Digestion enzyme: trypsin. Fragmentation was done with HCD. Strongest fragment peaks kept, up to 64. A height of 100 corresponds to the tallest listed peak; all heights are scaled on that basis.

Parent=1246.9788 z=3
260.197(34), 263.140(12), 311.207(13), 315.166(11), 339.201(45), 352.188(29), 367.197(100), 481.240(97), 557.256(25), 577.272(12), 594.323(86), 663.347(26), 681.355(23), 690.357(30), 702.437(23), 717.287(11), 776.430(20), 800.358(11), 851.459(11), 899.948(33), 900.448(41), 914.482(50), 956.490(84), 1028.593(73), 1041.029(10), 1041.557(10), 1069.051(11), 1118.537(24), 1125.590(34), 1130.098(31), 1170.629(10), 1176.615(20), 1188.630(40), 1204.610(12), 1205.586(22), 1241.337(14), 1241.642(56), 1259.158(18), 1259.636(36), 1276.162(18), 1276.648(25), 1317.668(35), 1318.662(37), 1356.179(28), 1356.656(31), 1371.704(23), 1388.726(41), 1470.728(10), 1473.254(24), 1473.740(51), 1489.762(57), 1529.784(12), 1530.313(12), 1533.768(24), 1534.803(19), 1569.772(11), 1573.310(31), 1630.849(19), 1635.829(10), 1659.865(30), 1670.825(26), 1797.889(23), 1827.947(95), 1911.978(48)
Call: GN(-17.03)VINLSLGFSHPVDHQLPAGITAEC(+57.02)PTQTEIVLK
Confidence: 0.65
Could also be: GNVIN(-17.03)LSLGFSHPVDHQLPAGITAEC(+57.02)PTQTEIVLK (0.05)
The doubt is over which residue is modified.
Observed mass: 3737.915 Da
Peaks accounted for, taking the likeliest candidate: 260.197: y2 +LK, 702.437: y6, 1028.593: y9 +PTQ, 1188.630: y10 +C(+57.02), 1317.668: y11 +E, 1388.726: y12 +A, 1489.762: y13 +T, 1659.865: y15 +GI, 1827.947: y17 +PA, 914.482: y17++, 1259.158: y23++, 1473.254: y27++, 1529.784: y28++ +L, 1573.310: y29++ +S, 367.197: b4, 481.240: b5 +N, 594.323: b6 +L, 681.355: b7 +S, 851.459: b9 +LG, 1533.768: b15, 1670.825: b16 +H, 899.948: b17++ +Q, 1911.978: b18 +L, 956.490: b18++, 1069.051: b21++ +PAG, 1125.590: b22++ +I, 1276.162: b25++ +TAE, 1356.179: b26++ +C(+57.02), 1569.772: b30++, 1170.629: y10-H2O, 1371.704: y12-NH3, 1318.662: y24-H2O++, 663.347: b7-H2O, 776.430: b8-H2O, 1204.610: b12-H2O, 1205.586: b12-NH3, 339.201: a4, 315.166: int(NLS), 557.256: int(PTQTE), 577.272: int(PVDHQ), 690.357: int(PVDHQL), 900.448: b17++ iso1